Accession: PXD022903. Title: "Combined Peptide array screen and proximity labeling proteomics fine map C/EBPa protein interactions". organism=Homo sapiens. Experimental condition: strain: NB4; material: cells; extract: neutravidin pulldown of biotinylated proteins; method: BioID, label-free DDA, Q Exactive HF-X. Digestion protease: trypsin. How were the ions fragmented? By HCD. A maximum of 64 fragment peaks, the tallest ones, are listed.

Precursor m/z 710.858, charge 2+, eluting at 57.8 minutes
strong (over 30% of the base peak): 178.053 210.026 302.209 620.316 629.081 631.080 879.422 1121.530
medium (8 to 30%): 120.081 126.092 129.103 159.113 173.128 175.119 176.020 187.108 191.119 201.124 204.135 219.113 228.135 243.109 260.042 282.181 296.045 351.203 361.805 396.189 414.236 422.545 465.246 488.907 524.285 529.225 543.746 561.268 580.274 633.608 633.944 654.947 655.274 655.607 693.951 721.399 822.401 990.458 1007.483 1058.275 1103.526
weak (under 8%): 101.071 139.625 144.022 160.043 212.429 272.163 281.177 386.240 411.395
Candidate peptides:
1. VSLNQGIEDNFGK 0.99
Theoretical neutral mass: 1419.6994 Da | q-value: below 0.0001 | From protein: Zinc finger protein 292 (ZNF292, O60281) | Taxon: Homo sapiens | Observed mass: 1419.701 Da | Order not shown by the fragments: V1-S2, I7-E8, G12-K13
Marked peaks:
101.071	imm. Q
120.081	imm. F
129.103	y1-18
159.113	a2
187.108	b2
204.135	y2
282.181	b3-18
351.203	y3
386.240	a4
414.236	b4
465.246	y4
524.285	b5-18
561.268	y10^2
580.274	y5
822.401	y7
879.422	y8
990.458	y9-17
1007.483	y9
1121.530	y10